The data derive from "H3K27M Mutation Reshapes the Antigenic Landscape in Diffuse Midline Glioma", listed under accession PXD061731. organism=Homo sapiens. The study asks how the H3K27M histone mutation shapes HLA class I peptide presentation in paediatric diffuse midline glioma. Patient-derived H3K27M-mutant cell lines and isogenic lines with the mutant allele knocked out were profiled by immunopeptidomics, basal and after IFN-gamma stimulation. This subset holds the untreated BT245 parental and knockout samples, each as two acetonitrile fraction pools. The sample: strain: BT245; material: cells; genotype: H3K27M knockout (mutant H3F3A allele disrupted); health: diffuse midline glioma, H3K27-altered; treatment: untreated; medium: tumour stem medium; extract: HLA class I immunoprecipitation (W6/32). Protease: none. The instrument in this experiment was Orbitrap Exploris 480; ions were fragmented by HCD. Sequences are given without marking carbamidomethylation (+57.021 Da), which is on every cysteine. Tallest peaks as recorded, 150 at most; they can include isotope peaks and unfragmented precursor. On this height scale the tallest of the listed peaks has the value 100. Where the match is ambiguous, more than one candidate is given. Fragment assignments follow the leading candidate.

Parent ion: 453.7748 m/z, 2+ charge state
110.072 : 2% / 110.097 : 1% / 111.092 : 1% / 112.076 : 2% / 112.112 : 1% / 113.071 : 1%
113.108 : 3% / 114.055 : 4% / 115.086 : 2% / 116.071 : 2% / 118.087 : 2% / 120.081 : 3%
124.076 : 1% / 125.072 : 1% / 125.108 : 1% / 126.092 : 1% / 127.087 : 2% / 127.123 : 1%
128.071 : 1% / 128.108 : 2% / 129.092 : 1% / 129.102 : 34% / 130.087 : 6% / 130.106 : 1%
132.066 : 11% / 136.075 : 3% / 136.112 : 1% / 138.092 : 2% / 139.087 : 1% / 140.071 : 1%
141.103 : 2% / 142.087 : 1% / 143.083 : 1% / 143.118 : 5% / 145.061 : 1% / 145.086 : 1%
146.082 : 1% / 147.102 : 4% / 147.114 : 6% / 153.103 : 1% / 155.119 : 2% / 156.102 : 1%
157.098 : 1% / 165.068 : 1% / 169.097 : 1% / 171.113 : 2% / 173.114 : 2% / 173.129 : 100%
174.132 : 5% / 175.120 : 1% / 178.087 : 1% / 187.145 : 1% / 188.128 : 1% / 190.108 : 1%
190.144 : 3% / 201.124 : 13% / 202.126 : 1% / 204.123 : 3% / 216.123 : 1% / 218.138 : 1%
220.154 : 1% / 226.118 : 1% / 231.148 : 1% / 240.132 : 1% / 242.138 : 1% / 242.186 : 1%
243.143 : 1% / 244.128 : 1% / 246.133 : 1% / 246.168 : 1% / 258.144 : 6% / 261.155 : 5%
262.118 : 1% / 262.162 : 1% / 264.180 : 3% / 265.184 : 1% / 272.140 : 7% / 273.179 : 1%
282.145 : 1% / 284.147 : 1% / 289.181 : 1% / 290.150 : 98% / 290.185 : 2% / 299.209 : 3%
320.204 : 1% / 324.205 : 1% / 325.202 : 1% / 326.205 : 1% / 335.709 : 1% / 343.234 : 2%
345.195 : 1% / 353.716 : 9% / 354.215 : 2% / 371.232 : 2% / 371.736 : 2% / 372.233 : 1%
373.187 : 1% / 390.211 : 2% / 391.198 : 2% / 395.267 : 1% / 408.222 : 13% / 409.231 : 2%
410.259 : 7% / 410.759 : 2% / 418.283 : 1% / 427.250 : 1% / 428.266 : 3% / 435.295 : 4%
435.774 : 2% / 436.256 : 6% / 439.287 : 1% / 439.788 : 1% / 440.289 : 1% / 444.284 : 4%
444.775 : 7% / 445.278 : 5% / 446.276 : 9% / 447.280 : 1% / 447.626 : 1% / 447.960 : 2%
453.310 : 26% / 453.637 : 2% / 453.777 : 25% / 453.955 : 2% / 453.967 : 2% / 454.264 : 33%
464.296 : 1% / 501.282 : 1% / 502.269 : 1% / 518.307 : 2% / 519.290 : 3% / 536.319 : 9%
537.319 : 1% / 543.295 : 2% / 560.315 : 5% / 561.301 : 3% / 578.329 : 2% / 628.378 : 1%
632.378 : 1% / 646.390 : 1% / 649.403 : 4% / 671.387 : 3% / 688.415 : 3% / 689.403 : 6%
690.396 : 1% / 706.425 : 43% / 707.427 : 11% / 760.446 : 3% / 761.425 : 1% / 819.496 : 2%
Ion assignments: 120.081 = immonium F, 129.102 = y1-H2O, 130.087 = y1-NH3, 130.106 = y1-H2O M+1, 143.118 = LG-CO internal, 147.114 = y1, 171.113 = LG internal, 173.129 = a2, 174.132 = a2 M+1, 201.124 = b2, 202.126 = b2 M+1, 240.132 = b3-H2O, 242.186 = LK internal, 243.143 = y2-H2O, 244.128 = y2-NH3, 258.144 = b3, 261.155 = y2, 262.118 = FN internal, 299.209 = GLK internal, 325.202 = y5(2+), 343.234 = a4, 353.716 = y6(2+), 354.215 = y6(2+) M+1, 371.232 = b4, 372.233 = b4 M+1, 390.211 = y3-H2O, 391.198 = y3-NH3, 408.222 = y3, 410.259 = y7(2+), 410.759 = y7(2+) M+1, 444.775 = p-H2O(2+), 445.278 = p-H2O(2+) M+1, 446.276 = GLKF internal, 447.280 = GLKF internal M+1, 453.777 = p(2+), 518.307 = y4-H2O, 519.290 = y4-NH3, 536.319 = y4, 537.319 = y4 M+1, 628.378 = b6-H2O, 632.378 = y5-NH3, 646.390 = b6, 649.403 = y5, 689.403 = y6-NH3, 706.425 = y6, 707.427 = y6 M+1, 760.446 = b7, 819.496 = y7
Candidates, best first:
- SLGLKFNK (99%)
Mods: none; Molecular formula: C42H71N11O11; Monoisotopic mass: 905.5335 Da; Bonds covered: 7 of 7; Organism: Homo sapiens; Measured neutral mass: 905.535 Da; Order not fixed by the main ion series: none